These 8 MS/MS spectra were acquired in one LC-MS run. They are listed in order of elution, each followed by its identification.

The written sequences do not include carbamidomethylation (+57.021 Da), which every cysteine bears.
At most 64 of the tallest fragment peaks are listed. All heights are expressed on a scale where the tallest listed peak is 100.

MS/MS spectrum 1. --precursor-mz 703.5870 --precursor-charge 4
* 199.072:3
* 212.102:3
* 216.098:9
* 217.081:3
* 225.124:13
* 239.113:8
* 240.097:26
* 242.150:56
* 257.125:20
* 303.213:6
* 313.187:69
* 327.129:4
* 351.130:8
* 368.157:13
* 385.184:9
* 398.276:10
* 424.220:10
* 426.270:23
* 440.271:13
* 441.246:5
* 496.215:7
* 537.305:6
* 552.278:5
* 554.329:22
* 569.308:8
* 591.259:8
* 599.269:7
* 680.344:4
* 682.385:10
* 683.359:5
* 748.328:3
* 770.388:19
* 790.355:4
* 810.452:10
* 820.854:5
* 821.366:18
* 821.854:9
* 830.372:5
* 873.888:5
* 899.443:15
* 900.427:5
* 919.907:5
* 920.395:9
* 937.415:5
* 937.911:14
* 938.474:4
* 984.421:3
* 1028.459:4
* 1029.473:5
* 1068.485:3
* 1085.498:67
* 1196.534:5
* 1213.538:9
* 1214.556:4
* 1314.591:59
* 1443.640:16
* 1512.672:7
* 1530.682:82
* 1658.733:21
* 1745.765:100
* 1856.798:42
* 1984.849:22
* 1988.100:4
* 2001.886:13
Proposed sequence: LQALQQQQQSQSETQGEESNEHKR, near certain
Formula: C112H183N39O46
Theoretical neutral mass: 2810.3179 Da
Share of listed intensity explained: 79%
Cleavages seen: 19 of 23
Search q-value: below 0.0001
Measured neutral mass: 2810.319 Da
Order taken from the database: L1-Q2, G16-E18, K23-R24
Peak annotations: SE-H2O internal (199.072); QS internal (216.098); SE internal (217.081); b2-NH3 (225.124); b2 (242.150); QQ internal (257.125); y2 (303.213); b3 (313.187); QQQ internal (385.184); a4 (398.276); b4 (426.270); y3 (440.271); QALQ internal (441.246); b5-NH3 (537.305); b5 (554.329); y4 (569.308); b6 (682.385); y5 (683.359); y6 (770.388); b7 (810.452); y14-NH3++ (821.366); y16++ (937.415); y9 (1085.498); y10-NH3 (1196.534); y10 (1213.538); y11 (1314.591); y12 (1443.640); y13-H2O (1512.672); y13 (1530.682); y14 (1658.733); y15 (1745.765); y16-NH3 (1856.798); y17-NH3 (1984.849); y17 (2001.886)

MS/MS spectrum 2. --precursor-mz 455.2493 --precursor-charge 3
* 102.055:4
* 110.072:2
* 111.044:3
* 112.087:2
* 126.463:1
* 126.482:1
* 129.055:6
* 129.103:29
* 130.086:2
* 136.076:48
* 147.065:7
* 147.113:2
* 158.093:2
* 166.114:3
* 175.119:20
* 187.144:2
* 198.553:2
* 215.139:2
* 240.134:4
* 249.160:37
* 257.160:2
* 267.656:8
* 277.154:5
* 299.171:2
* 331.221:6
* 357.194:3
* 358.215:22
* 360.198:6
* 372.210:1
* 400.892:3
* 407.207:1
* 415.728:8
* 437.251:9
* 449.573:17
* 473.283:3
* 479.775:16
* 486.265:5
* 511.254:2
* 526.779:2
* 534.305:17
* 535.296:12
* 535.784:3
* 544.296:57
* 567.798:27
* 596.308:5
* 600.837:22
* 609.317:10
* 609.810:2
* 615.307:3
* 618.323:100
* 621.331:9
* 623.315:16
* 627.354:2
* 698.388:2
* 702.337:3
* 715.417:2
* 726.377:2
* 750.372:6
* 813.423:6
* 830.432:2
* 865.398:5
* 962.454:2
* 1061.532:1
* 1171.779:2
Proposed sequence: KTLRDESPYVR, near certain
Formula: C59H98N18O19
Theoretical neutral mass: 1362.7256 Da
Share of listed intensity explained: 52%
Cleavages seen: 9 of 10
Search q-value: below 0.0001
Measured neutral mass: 1362.726 Da
Order taken from the database: Y9-V10
Peak annotations: imm E (102.055); imm R-NH3 (112.087); imm Y (136.076); y1-NH3 (158.093); y1 (175.119); TL-CO internal (187.144); TL internal (215.139); y2-NH3 (257.160); y4++ (267.656); b5-NH3++ (299.171); b6++ (372.210); b7-NH3++ (407.207); b7++ (415.728); y3 (437.251); precursor-NH3+++ (449.573); TLRD internal (486.265); y8++ (511.254); y4 (534.305); y9++ (567.798); y10-H2O++ (609.317); y10-NH3++ (609.810); y10++ (618.323); y5 (621.331); b6-NH3 (726.377); y6 (750.372); b7-NH3 (813.423); b7 (830.432); y7 (865.398)

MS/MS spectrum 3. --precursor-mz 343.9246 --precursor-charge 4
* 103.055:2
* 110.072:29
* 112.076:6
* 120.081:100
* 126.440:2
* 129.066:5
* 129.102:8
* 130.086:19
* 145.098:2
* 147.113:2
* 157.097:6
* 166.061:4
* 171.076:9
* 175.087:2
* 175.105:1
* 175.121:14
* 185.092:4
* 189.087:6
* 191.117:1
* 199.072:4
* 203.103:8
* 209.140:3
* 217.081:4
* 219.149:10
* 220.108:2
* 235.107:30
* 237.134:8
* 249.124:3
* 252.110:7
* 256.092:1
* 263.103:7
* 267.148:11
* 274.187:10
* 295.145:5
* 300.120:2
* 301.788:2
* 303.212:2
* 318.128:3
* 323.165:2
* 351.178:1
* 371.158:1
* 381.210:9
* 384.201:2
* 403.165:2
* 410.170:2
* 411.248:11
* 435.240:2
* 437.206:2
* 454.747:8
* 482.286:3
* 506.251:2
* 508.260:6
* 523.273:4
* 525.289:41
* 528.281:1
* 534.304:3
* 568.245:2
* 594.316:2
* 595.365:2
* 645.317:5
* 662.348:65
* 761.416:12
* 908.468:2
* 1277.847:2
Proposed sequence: TTDFFVHNHVR, near certain
Formula: C62H89N19O17
Theoretical neutral mass: 1371.6684 Da
Share of listed intensity explained: 78%
Cleavages seen: 9 of 10
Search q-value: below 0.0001
Measured neutral mass: 1371.669 Da
Order taken from the database: none
Peak annotations: imm H (110.072); imm F (120.081); a2 (175.105); y1 (175.121); b2-H2O (185.092); TD-CO internal (189.087); TD-H2O internal (199.072); b2 (203.103); VH-CO internal (209.140); TD internal (217.081); DF-CO internal (235.107); VH internal (237.134); HN internal (252.110); DF internal (263.103); FF-CO internal (267.148); y2 (274.187); FF internal (295.145); b3-H2O (300.120); b3 (318.128); y5-NH3++ (323.165); VHN internal (351.178); y6++ (381.210); FVH internal (384.201); DFF internal (410.170); y3 (411.248); y7++ (454.747); y4-NH3 (508.260); y4 (525.289); y8++ (528.281); y5-NH3 (645.317); y5 (662.348); y6 (761.416)

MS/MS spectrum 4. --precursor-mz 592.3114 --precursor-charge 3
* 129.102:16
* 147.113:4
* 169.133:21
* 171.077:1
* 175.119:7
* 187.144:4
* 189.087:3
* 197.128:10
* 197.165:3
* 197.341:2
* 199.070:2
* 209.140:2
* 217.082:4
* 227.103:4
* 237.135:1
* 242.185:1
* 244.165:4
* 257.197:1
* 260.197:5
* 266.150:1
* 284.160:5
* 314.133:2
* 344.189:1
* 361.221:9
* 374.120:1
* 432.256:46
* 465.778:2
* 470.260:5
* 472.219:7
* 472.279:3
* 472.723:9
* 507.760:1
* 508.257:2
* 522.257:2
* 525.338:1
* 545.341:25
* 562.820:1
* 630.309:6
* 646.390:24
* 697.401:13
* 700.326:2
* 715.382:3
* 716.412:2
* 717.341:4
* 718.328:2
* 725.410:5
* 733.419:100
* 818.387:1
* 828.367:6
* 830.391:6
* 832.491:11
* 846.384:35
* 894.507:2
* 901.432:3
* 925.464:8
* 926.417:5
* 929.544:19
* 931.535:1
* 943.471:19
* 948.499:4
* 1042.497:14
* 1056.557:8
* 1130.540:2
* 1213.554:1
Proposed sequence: KKDEESEPVSTIASVR, near certain
Formula: C74H127N21O29
Theoretical neutral mass: 1773.9109 Da
Share of listed intensity explained: 75%
Cleavages seen: 11 of 15
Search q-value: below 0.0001
Measured neutral mass: 1773.912 Da
Order taken from the database: D3-E5, S14-V15
Peak annotations: b2++ (129.102); PV-CO internal (169.133); ST-H2O internal (171.077); y1 (175.119); ST internal (189.087); PV internal (197.128); ES-H2O internal (199.070); ES internal (217.082); EP internal (227.103); b2 (257.197); PVS-H2O internal (266.150); PVS internal (284.160); SEP internal (314.133); y3-NH3 (344.189); y3 (361.221); DEE internal (374.120); y4 (432.256); b8++ (472.219); y5 (545.341); b5 (630.309); y6 (646.390); b6 (717.341); y7 (733.419); a7 (818.387); b7-H2O (828.367); y8 (832.491); b7 (846.384); b8-NH3 (926.417); y9 (929.544); b9 (1042.497); b11-NH3 (1213.554)

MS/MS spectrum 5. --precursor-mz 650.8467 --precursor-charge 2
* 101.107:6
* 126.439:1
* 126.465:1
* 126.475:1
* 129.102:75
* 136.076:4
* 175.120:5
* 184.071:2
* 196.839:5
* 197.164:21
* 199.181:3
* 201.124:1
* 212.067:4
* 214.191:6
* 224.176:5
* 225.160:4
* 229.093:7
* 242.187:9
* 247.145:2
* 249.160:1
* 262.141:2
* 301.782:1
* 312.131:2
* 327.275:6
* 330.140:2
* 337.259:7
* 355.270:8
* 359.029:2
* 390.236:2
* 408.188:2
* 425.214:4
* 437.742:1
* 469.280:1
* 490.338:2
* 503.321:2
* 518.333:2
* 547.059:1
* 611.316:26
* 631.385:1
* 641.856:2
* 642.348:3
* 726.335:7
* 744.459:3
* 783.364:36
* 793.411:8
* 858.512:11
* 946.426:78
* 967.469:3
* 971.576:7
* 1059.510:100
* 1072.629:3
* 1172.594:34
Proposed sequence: KIIYGDSVSYR, near certain
Formula: C59H93N15O18
Theoretical neutral mass: 1299.6823 Da
Share of listed intensity explained: 66%
Cleavages seen: 8 of 10
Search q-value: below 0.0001
Measured neutral mass: 1299.679 Da
Order taken from the database: S7-V8, S9-Y10
Peak annotations: a1 (101.107); imm Y (136.076); y1 (175.120); a2 (214.191); b2-H2O (224.176); b2-NH3 (225.160); b2 (242.187); a3 (327.275); b3-H2O (337.259); b3 (355.270); y3-NH3 (408.188); y3 (425.214); a4 (490.338); b4 (518.333); y5 (611.316); y6 (726.335); y7 (783.364); y8 (946.426); y9 (1059.510); y10 (1172.594)
Probable co-eluting peptide: NNTINLQLKDK, 2+, precursor 650.87. Ions: b2 (229.093); y2 (262.141); b3 (330.140); y3 (390.236); y4 (503.321); y6 (744.459); y9 (1072.629)

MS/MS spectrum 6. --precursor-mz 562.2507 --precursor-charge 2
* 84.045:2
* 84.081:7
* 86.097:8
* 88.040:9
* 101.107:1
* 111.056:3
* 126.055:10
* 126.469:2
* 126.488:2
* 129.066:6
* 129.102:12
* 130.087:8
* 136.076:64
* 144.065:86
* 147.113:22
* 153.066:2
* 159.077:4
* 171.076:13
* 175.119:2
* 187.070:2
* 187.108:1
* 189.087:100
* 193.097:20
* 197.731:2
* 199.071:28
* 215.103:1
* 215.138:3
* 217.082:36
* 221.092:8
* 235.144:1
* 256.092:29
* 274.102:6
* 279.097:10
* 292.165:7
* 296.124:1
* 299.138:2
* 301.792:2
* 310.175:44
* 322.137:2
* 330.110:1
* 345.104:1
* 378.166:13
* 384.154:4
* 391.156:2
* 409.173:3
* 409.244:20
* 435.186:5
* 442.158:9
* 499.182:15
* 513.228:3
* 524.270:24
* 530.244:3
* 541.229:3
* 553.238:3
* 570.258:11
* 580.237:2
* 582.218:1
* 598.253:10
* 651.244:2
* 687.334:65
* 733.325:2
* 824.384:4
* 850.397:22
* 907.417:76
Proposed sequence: DTGYYDVYK, near certain
Formula: C52H70N10O18
Theoretical neutral mass: 1122.4870 Da
Share of listed intensity explained: 77%
Cleavages seen: 7 of 8
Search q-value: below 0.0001
Measured neutral mass: 1122.487 Da
Order taken from the database: D1-T2
Peak annotations: imm K-NH3 (84.081); a1 (88.040); imm K (101.107); y1-H2O (129.102); y1-NH3 (130.087); imm Y (136.076); y1 (147.113); TG internal (159.077); DV-CO internal (187.108); a2 (189.087); GY-CO internal (193.097); b2-H2O (199.071); DV internal (215.103); b2 (217.082); GY internal (221.092); b3-H2O (256.092); b3 (274.102); YD internal (279.097); y2-H2O (292.165); y2 (310.175); TGY internal (322.137); YDV internal (378.166); GYY internal (384.154); y3 (409.244); YYD internal (442.158); GYYD internal (499.182); y4 (524.270); YYDV internal (541.229); b5-H2O (582.218); y5 (687.334); y6 (850.397); y7 (907.417)

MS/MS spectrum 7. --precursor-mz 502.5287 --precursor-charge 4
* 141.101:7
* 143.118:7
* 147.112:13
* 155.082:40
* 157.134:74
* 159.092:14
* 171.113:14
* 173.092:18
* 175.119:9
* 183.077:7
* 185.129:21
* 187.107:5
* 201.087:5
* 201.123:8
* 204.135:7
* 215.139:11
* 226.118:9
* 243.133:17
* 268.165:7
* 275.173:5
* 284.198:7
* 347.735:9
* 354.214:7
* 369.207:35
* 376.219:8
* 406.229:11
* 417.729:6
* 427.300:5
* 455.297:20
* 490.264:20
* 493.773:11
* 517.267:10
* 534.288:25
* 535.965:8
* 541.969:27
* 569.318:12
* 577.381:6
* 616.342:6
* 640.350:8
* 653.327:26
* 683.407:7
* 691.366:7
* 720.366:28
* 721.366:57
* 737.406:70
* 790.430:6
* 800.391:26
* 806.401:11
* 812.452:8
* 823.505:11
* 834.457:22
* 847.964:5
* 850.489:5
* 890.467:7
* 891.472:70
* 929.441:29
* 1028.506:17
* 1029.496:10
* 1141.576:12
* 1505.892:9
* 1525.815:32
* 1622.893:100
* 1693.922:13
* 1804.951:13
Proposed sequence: ALEAPGAKKIVEFYNTGAK, near certain
Formula: C92H147N23O27
Theoretical neutral mass: 2006.0837 Da
Share of listed intensity explained: 38%
Cleavages seen: 13 of 18
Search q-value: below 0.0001
Measured neutral mass: 2006.086 Da
Order taken from the database: A1-L2, G6-K9, G17-A18
Peak annotations: y1 (147.112); a2 (157.134); b2 (185.129); y2-NH3 (201.123); APG internal (226.118); y3 (275.173); PGAK internal (354.214); y4 (376.219); y5 (490.264); y6 (653.327); y7 (800.391); y8 (929.441); y9 (1028.506); y10 (1141.576); y14 (1525.815); y15 (1622.893); y16 (1693.922); y17-H2O (1804.951)
Probable co-eluting peptide: LGLWQTTGK, 2+, precursor 502.28. Ions: b2 (171.113); y2 (204.135); b3 (284.198); y4 (406.229); y5 (534.288); y6 (720.366)

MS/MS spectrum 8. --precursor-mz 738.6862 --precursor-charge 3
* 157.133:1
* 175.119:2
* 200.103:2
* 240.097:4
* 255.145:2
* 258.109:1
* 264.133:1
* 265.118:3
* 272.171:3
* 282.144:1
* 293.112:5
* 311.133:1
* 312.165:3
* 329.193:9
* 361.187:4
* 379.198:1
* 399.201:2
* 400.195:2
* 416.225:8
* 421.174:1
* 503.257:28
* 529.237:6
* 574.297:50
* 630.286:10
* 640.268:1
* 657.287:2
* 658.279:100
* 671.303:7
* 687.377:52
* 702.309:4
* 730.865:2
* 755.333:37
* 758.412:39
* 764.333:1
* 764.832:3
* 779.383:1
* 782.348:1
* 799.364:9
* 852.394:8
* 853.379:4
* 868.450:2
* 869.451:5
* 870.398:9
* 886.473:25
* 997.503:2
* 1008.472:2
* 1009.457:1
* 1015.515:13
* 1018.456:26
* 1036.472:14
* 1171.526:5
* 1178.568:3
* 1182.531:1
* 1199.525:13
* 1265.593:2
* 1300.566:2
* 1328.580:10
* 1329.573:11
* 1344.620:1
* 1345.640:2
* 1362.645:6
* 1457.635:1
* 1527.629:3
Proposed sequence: [Acetyl]-SNREEPPPSYEQAIASSGPR, near certain
Formula: C93H144N28O35
Theoretical neutral mass: 2213.0349 Da
Share of listed intensity explained: 91%
Cleavages seen: 17 of 19
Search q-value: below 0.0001
Measured neutral mass: 2213.037 Da
Order taken from the database: S1-R3
Peak annotations: y1 (175.119); y4-NH3++ (200.103); EQ-H2O internal (240.097); y2-NH3 (255.145); EQ internal (258.109); PPS-H2O internal (264.133); b4++ (265.118); y2 (272.171); PPS internal (282.144); YE internal (293.112); y3-NH3 (312.165); y3 (329.193); PPPS internal (379.198); y4-NH3 (399.201); b3 (400.195); y4 (416.225); YEQ internal (421.174); y5 (503.257); b4 (529.237); y6 (574.297); a5 (630.286); b5-H2O (640.268); b5 (658.279); PPPSYE internal (671.303); y7 (687.377); PPSYEQ internal (702.309); b6 (755.333); y8 (758.412); b13++ (764.333); b7 (852.394); y9-H2O (868.450); y9-NH3 (869.451); y9 (886.473); y10-H2O (997.503); a9 (1008.472); y10 (1015.515); b9-H2O (1018.456); b9 (1036.472); y11 (1178.568); b10 (1199.525); y12 (1265.593); b11 (1328.580); b11 iso1 (1329.573); y13-NH3 (1345.640); y13 (1362.645)

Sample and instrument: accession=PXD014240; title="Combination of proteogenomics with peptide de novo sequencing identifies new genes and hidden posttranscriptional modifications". Species of origin: Sordaria macrospora. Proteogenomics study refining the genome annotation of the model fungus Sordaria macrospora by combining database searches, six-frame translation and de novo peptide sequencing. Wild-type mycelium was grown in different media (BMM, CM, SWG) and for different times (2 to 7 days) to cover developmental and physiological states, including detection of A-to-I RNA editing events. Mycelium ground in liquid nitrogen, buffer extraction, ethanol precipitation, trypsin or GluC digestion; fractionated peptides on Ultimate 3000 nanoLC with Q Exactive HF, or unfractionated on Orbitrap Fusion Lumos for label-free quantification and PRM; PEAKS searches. Recorded for this sample: strain: R19027 (wild type); genotype: wild type; genome: PRJNA391581; material: mycelium; time: 7 days; medium: BMM liquid medium; method: trypsin digestion, pH 8. Proteolysis: trypsin.